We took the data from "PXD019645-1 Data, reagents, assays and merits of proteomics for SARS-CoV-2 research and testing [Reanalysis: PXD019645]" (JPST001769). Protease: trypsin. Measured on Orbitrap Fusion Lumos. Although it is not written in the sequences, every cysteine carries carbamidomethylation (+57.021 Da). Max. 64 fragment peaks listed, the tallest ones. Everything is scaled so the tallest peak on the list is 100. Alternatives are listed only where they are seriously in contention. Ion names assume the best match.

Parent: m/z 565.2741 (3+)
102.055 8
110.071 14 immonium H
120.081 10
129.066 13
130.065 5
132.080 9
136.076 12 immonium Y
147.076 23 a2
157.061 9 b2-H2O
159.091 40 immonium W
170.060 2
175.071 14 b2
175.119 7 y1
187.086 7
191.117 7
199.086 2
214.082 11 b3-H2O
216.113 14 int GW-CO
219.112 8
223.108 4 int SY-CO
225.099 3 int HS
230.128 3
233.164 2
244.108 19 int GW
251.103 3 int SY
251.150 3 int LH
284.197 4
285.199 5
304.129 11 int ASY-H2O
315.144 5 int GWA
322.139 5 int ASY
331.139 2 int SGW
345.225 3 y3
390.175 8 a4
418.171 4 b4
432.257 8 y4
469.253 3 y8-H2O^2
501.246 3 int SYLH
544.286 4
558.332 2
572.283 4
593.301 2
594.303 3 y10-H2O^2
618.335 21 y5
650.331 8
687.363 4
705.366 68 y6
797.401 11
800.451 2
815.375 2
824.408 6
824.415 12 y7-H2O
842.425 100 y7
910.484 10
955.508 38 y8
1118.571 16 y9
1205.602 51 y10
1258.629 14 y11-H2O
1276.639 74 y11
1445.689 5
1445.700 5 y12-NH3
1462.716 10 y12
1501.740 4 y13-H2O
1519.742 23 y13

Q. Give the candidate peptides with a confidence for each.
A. SSGWASYLHSWSGLR
How sure: 99%

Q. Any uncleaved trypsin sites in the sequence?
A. It has none.

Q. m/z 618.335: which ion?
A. m/z 618.335 = y5; the last 5 residues (WSGLR), charge 1+.